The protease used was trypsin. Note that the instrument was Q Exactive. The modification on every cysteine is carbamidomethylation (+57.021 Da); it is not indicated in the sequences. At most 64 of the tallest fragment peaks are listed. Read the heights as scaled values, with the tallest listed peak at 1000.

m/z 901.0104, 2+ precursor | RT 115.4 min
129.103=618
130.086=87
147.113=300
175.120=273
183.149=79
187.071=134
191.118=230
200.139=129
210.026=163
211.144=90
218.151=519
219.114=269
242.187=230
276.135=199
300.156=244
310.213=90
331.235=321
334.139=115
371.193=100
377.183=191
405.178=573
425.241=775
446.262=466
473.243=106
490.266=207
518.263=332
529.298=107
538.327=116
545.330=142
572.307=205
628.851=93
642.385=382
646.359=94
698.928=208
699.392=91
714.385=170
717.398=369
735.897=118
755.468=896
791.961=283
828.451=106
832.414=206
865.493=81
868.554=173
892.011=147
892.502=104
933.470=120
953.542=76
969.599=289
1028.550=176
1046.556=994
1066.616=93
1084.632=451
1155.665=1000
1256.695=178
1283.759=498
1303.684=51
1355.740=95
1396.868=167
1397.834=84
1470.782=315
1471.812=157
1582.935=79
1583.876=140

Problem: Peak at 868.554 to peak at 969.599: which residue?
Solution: The step is 101.045; threonine (T) has residue mass 101.048 and matches it.

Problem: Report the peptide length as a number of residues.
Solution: The peptide is 17 residues long.

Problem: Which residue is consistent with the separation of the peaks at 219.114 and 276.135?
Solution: The gap is 57.021, which matches glycine (G), residue mass 57.021.

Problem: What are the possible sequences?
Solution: {"AFGELKADTLPLVDIAK": "high"}

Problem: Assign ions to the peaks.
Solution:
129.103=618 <y1-H2O>
130.086=87 <y1-NH3>
147.113=300 <y1>
175.120=273 <none>
183.149=79 <LP-CO internal>
187.071=134 <GE internal>
191.118=230 <a2>
200.139=129 <y2-H2O>
210.026=163 <none>
211.144=90 <LP internal>
218.151=519 <y2>
219.114=269 <b2>
242.187=230 <LK internal>
276.135=199 <b3>
300.156=244 <GEL internal>
310.213=90 <PLV internal>
331.235=321 <y3>
334.139=115 <FGE internal>
371.193=100 <none>
377.183=191 <a4>
405.178=573 <b4>
425.241=775 <PLVD internal>
446.262=466 <y4>
473.243=106 <none>
490.266=207 <a5>
518.263=332 <b5>
529.298=107 <none>
538.327=116 <PLVDI internal>
545.330=142 <y5>
572.307=205 <b11++>
628.851=93 <b12++>
642.385=382 <y12++>
646.359=94 <b6>
698.928=208 <y13++>
699.392=91 <b7-H2O>
714.385=170 <none>
717.398=369 <b7>
735.897=118 <b14++>
755.468=896 <y7>
791.961=283 <y15++>
828.451=106 <none>
832.414=206 <none>
865.493=81 <y16++>
868.554=173 <y8>
892.011=147 <parent-H2O++>
892.502=104 <parent-NH3++>
933.470=120 <b9>
953.542=76 <none>
969.599=289 <y9>
1028.550=176 <b10-H2O>
1046.556=994 <b10>
1066.616=93 <y10-H2O>
1084.632=451 <y10>
1155.665=1000 <y11>
1256.695=178 <b12>
1283.759=498 <y12>
1303.684=51 <none>
1355.740=95 <none>
1396.868=167 <none>
1397.834=84 <none>
1470.782=315 <b14>
1471.812=157 <none>
1582.935=79 <none>
1583.876=140 <b15>

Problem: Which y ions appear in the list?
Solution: y1, y2, y3, y4, y5, y7, y8, y9, y10, y11, y12, y13, y15 and y16.